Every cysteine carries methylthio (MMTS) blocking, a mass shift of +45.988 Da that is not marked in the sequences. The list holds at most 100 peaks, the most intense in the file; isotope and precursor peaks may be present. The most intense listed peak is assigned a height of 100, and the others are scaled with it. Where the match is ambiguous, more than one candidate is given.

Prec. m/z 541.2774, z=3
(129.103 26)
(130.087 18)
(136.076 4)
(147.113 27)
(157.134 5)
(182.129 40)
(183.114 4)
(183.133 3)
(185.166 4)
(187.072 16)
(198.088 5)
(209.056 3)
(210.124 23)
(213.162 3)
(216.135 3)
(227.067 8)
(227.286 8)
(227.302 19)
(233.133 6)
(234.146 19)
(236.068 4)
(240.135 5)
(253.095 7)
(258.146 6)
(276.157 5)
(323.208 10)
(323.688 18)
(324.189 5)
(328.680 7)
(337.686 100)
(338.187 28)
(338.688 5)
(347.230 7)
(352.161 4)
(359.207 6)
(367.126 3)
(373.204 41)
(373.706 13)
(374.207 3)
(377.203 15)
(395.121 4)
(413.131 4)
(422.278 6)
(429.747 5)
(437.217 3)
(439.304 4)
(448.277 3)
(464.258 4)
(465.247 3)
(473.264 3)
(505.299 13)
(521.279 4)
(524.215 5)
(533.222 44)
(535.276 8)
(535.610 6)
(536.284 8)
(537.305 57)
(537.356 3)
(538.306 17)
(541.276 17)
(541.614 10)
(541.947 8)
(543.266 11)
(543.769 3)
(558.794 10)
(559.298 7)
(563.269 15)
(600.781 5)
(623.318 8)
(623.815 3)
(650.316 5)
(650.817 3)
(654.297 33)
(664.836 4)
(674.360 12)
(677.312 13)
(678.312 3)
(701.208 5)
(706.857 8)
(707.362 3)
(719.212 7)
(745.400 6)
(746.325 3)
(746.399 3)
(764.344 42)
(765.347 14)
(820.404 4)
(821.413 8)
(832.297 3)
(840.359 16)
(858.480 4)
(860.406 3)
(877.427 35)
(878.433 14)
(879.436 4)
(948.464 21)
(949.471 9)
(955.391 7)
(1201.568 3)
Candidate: none found
Neutral mass: 1620.810 Da

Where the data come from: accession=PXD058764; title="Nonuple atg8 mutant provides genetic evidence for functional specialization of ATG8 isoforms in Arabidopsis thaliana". In terms of species, the sample is from Arabidopsis thaliana. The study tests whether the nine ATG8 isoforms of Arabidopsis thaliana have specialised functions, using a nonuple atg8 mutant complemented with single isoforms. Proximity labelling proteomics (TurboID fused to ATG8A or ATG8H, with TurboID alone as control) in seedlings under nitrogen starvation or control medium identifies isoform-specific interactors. Sample conditions: strain: Col-0; material: seedlings, 7-day-old; extract: streptavidin pull-down of biotinylated proteins, on-bead trypsin digest. The sample was digested using trypsin. Run on Orbitrap Exploris 480, fragmented with HCD.